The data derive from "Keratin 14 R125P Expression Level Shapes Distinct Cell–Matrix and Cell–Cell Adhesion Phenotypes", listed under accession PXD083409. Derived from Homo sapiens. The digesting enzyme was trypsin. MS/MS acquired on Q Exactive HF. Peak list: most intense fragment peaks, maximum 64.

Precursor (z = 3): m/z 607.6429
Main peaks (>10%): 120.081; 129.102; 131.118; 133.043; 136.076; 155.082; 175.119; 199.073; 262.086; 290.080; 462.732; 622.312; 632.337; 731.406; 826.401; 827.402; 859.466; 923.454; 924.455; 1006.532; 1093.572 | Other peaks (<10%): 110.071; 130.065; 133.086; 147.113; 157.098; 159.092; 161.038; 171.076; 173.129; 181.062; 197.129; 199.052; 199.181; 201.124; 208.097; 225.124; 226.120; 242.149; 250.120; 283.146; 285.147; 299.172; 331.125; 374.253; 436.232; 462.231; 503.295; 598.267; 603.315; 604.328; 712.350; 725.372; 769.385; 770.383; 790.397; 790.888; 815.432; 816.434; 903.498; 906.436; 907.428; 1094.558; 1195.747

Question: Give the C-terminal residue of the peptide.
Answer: Arginine, i.e. R.

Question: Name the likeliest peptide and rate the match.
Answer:
1. LQGVSDQSFQVEEAKR 0.99

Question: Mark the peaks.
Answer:
- 175.119: y1
- 374.253: y3
- 503.295: y4
- 632.337: y5
- 731.406: y6
- 859.466: y7
- 1006.532: y8
- 1093.572: y9
- 712.350: y12^2+
- 790.397: y14^2+
- 242.149: b2
- 299.172: b3
- 225.124: b2-NH3
- 331.125: int(SDQ)
- 120.081: imm(F)

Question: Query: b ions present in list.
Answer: b2 and b3.

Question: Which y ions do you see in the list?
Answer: y1, y3, y4, y5, y6, y7, y8, y9, y12 and y14.